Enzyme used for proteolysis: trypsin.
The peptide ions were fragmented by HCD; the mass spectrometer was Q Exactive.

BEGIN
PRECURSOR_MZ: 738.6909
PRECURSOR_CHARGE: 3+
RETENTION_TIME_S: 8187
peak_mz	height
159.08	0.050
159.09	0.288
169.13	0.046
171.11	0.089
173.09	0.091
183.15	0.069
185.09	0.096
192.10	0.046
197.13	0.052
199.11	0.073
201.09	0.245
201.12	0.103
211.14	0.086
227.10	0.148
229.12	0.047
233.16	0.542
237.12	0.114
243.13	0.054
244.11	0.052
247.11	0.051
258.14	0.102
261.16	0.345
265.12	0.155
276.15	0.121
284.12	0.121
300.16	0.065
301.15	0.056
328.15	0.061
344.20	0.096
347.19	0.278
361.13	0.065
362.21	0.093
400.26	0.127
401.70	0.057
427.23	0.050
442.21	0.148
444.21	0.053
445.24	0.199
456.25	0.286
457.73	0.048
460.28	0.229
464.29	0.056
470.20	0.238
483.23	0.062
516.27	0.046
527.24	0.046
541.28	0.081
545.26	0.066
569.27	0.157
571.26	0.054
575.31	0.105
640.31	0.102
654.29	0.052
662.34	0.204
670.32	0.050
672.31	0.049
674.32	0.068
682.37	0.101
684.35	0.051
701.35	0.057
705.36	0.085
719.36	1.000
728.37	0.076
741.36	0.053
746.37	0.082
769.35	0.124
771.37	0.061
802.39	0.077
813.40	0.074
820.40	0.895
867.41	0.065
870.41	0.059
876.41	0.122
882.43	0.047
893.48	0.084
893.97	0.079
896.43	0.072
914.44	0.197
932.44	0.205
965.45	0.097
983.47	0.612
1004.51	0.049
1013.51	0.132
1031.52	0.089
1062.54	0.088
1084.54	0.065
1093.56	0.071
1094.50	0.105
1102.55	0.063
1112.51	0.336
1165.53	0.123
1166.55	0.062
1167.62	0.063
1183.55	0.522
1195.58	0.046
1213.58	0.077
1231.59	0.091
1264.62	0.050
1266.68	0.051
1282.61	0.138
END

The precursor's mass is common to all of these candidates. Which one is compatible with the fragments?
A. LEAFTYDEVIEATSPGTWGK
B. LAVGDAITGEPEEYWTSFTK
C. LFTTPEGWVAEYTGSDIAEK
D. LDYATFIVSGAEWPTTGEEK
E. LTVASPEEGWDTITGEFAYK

Select C (LFTTPEGWVAEYTGSDIAEK). In terms of matched b and y ions, the counts are 1 for A, 3 for B, 19 for C, 2 for D and 0 for E.

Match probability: 99%
Peaks accounted for:
159.08 int. TG
159.09 immonium W
171.11 int. VA
173.09 int. AE-28
199.11 int. TP
201.09 int. AE
201.12 int. DI-28
227.10 int. PE
229.12 int. DI
233.16 a2
237.12 int. YT-28
244.11 int. GW
247.11 int. YT-18
258.14 y2-18
261.16 b2
265.12 int. YT
276.15 y2
284.12 int. PEG
300.16 int. TTP
328.15 int. TPE
344.20 b3-18
347.19 y3
361.13 int. TGSD
362.21 b3
401.70 y8-18^2
445.24 b4-18
460.28 y4
470.20 int. PEGW
483.23 y9-18^2
569.27 int. PEGWV
575.31 y5
640.31 int. PEGWVA
662.34 y6
701.35 y7-18
719.36 y7
728.37 b7-18
746.37 b7
802.39 y8-18
820.40 y8
867.41 y16-18^2
876.41 y16^2
914.44 b8-18
932.44 b8
965.45 y9-18
983.47 y9
1013.51 b9-18
1031.52 b9
1084.54 b10-18
1094.50 y10-18
1102.55 b10
1112.51 y10
1165.53 y11-18
1183.55 y11
1213.58 b11-18
1231.59 b11
1264.62 y12-18
1282.61 y12